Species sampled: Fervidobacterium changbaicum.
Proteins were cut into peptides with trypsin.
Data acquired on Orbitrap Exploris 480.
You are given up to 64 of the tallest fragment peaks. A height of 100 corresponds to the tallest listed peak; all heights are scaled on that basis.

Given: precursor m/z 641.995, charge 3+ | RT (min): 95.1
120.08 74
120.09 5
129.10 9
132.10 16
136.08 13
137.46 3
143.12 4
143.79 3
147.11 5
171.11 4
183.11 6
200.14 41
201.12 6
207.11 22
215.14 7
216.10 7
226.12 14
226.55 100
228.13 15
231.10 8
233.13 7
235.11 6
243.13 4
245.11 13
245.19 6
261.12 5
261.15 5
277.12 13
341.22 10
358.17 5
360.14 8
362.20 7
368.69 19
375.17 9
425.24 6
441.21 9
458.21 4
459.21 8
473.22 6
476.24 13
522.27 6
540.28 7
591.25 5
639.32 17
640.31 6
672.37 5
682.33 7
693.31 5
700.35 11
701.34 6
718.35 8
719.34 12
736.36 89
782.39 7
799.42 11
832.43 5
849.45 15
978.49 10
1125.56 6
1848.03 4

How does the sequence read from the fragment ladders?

Precursor m/z = 641.995, charge = 3+, neutral mass = 1922.963 Da.

y series, read from the C-terminus, starting from water plus a proton (19.018):
y1 147.11: +128.09 = K
y2 261.15: +114.04 = N
y3 362.20: +101.05 = T
y4 476.24: +114.04 = N
y5 639.32: +163.08 = Y
y6 736.36: +97.04 = P
y7 849.45: +113.09 = L/I
y8 978.49: +129.04 = E
y9 1125.56: +147.07 = F
Step from the final y ion to the whole peptide (MH+): 798.41 = an open gap

Here is the b series, read from the N-terminus and starting from a proton (1.007):
b2 228.13: +227.12 = a mass that would fit A + R, or L/I + N, or Q + V
b3 341.22: +113.09 = L/I
b ion 700.35: +359.13 = an open gap
b ion 799.42: +99.07 = V

Result: (227.12 Da)L(359.13 Da)VFELPYNTNK, incomplete where a mass is shown. Each L may be isoleucine.

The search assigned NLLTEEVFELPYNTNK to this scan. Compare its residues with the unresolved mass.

NL accounts for the 227.12 gap (calc. 227.127).
TEE accounts for the 359.13 gap (calc. 359.133).
Total: 1922.963 Da calculated, 1922.963 Da from the precursor.

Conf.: confident
Fragment ions:
120.08 F immonium
129.10 y1-H2O
136.08 Y immonium
147.11 y1
200.14 a2
215.14 internal LT
216.10 internal NT
228.13 b2
231.10 internal TE
233.13 internal PY-CO
243.13 internal EL
261.12 internal PY
261.15 y2
277.12 internal FE
341.22 b3
360.14 internal TEE
362.20 y3
368.69 y6++
375.17 internal PYN
425.24 b4-NH3
459.21 y4-NH3
473.22 internal LTEE
476.24 y4
639.32 y5
682.33 b6-H2O
700.35 b6
718.35 y6-H2O
719.34 y6-NH3
736.36 y6
782.39 b7-NH3
799.42 b7
832.43 y7-NH3
849.45 y7
978.49 y8
1125.56 y9